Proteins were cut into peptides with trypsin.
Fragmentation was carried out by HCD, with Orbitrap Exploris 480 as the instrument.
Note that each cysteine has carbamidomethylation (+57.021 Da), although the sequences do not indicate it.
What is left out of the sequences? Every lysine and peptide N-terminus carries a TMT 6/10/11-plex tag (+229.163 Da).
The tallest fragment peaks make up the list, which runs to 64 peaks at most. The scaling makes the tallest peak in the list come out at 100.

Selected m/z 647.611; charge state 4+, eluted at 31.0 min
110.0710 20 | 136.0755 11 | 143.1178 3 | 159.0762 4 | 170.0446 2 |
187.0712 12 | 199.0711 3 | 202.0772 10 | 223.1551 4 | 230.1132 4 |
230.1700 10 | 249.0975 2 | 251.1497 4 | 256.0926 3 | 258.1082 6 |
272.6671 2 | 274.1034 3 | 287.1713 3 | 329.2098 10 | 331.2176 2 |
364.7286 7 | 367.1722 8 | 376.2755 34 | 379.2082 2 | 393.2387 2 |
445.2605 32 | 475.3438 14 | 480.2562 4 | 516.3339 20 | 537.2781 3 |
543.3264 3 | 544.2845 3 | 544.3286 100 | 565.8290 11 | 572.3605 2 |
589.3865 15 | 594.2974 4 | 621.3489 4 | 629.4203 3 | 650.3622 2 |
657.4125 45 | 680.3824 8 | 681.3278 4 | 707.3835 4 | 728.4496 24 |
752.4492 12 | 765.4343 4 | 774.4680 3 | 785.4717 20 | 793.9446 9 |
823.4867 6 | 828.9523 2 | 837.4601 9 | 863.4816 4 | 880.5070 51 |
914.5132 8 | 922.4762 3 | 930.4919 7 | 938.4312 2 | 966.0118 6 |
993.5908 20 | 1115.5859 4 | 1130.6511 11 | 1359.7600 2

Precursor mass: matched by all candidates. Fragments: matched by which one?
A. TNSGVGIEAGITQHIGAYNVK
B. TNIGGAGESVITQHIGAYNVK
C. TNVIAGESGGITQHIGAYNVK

C; TNVIAGESGGITQHIGAYNVK. Looking at matched b and y ions, we get 15 for A, 14 for B and 24 for C.

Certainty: 99%
What each peak is:
110.07,immonium H
136.08,immonium Y
159.08,internal-GE-CO
187.07,internal-GE
223.16,internal-HI-CO
230.11,internal-TQ
230.17,whole tag
251.15,internal-HI
256.09,internal-GES-H2O
258.11,internal-AGE
274.10,internal-GES
331.22,b1
367.17,internal-TQH
376.28,y1
379.21,internal-QHI
445.26,b2
475.34,y2
480.26,internal-ITQH
516.33,a3
544.33,b3
565.83,y8(2+)
572.36,y3-NH3
589.39,y3
621.35,y9-NH3(2+)
629.42,a4
657.41,b4
680.38,y10(2+)
728.45,b5
752.45,y4
765.43,y12(2+)
785.47,b6
793.94,y13(2+)
823.49,y5
828.95,y14-NH3(2+)
837.46,y14(2+)
863.48,y6-NH3
880.51,y6
914.51,b7
930.49,y16(2+)
966.01,y17(2+)
993.59,y7
1115.59,b10
1130.65,y8
1359.76,y10